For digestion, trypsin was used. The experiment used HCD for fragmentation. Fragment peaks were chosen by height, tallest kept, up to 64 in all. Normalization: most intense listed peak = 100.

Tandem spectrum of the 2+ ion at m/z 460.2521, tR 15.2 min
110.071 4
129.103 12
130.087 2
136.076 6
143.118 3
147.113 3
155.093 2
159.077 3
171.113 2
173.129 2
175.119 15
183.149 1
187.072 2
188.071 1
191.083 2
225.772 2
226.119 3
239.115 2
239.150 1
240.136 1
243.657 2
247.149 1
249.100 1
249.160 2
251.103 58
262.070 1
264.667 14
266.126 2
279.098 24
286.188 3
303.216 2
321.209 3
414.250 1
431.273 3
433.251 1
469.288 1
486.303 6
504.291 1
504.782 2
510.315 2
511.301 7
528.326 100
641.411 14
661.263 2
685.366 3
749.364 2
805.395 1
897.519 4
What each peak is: 175.12 = y1 +R; 303.22 = y2 +K; 431.27 = y3 +Q; 528.33 = y4 +P; 264.67 = y4 2+; 641.41 = y5 +I; 321.21 = y5 2+; 279.10 = b2 +DY; 286.19 = y2-NH3; 414.25 = y3-NH3; 510.32 = y4-H2O; 511.30 = y4-NH3; 251.10 = a2; 226.12 = int. PQ; 136.08 = imm(Y)
Sequence: DYIPQKR (prob. 99%)
Modifications: none; Calculated mass: 918.4923 Da; Mass error: -2.9 ppm; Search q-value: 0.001